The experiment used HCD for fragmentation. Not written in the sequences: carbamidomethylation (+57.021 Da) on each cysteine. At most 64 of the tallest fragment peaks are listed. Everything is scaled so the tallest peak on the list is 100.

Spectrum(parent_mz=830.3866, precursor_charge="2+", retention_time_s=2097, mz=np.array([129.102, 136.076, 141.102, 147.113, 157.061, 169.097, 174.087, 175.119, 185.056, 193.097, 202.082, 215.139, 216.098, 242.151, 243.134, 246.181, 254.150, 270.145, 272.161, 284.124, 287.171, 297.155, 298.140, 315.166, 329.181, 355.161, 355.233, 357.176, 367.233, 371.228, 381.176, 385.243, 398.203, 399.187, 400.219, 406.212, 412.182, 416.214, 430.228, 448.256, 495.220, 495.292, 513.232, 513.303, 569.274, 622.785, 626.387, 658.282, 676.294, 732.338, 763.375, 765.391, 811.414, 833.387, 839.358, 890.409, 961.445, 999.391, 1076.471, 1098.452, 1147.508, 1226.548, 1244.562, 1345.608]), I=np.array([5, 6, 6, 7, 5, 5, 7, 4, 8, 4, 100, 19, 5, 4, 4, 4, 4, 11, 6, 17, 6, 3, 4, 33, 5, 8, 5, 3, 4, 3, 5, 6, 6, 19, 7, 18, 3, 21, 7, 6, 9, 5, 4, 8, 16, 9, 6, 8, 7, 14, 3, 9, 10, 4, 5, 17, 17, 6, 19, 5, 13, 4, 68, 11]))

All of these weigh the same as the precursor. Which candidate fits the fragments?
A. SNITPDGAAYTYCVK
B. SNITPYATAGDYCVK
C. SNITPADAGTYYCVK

Choice C, SNITPADAGTYYCVK. In terms of matched b and y ions, the counts are 12 for A, 11 for B and 16 for C.

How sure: confident, 99%
Peak labels: y1-H2O 129.102 | Y immonium 136.076 | int. PA-CO 141.102 | y1 147.113 | int. PA 169.097 | a2 174.087 | b2-NH3 185.056 | b2 202.082 | int. IT 215.139 | y2 246.181 | int. TPA 270.145 | int. PAD 284.124 | a3 287.171 | b3-H2O 297.155 | b3-NH3 298.140 | b3 315.166 | int. NIT 329.181 | int. PADA 355.161 | b4-H2O 398.203 | b4-NH3 399.187 | y3 406.212 | int. PADAG 412.182 | b4 416.214 | int. PADAGT 513.232 | y4 569.274 | y11++ 622.785 | y5 732.338 | y6 833.387 | y7 890.409 | y8 961.445 | y9 1076.471 | y10 1147.508 | y11-H2O 1226.548 | y11 1244.562 | y12 1345.608